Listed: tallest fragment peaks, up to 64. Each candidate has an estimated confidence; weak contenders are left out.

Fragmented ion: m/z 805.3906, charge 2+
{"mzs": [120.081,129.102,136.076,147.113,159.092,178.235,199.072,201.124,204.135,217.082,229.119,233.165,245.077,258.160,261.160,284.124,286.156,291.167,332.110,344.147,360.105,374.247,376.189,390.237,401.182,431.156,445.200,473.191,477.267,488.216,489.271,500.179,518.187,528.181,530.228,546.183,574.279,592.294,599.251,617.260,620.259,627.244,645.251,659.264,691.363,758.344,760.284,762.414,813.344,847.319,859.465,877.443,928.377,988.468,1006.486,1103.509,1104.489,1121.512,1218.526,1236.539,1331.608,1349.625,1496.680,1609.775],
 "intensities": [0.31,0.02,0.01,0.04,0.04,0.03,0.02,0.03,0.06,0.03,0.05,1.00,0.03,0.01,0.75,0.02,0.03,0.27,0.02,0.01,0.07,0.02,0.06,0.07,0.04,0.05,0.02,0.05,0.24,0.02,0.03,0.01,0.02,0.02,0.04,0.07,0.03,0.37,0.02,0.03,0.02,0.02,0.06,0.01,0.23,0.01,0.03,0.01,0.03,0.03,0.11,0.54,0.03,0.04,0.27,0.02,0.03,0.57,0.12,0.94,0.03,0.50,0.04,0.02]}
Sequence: LFIDN[Deamidated]EWVDSVSGK, probability 99%
Mods: deamidation on N5
Elemental formula: C73H108N16O25
Calculated mass: 1608.7672 Da
Matched intensity: 92%
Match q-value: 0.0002
Measured neutral mass: 1608.767 Da
Matched peaks: {"imm. F": 120.08, "y1-18": 129.10, "y1": 147.11, "imm. W": 159.09, "int ID-28": 201.12, "y2": 204.14, "int N[Deamidated]E-28": 217.08, "int ID": 229.12, "a2": 233.17, "int N[Deamidated]E": 245.08, "int WV-28": 258.16, "b2": 261.16, "int WV": 286.16, "y3": 291.17, "int IDN[Deamidated]": 344.15, "int DN[Deamidated]E": 360.11, "b3": 374.25, "int FID": 376.19, "y4": 390.24, "int WVD": 401.18, "int N[Deamidated]EW": 431.16, "int IDN[Deamidated]E": 473.19, "y5": 477.27, "int WVDS": 488.22, "b4": 489.27, "int N[Deamidated]EWV": 530.23, "int DN[Deamidated]EW": 546.18, "y6-18": 574.28, "y6": 592.29, "y7": 691.36, "y8": 877.44, "y9-18": 988.47, "y9": 1006.49, "y10-18": 1103.51, "y10-17": 1104.49, "y10": 1121.51, "y11-18": 1218.53, "y11": 1236.54, "y12-18": 1331.61, "y12": 1349.63, "y13": 1496.68, "precursor": 1609.78}

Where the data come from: Species listed for the study: Spodoptera frugiperda and Trichoplusia ni. Recorded for this sample: strain: High Five; material: cells; extract: tryptic peptides, high pH reversed-phase prefractionated; method: MaxQuant Andromeda peak list, HCD FTMS. The proteins had been digested by trypsin. Note that fragments of known charge are reported as if singly charged.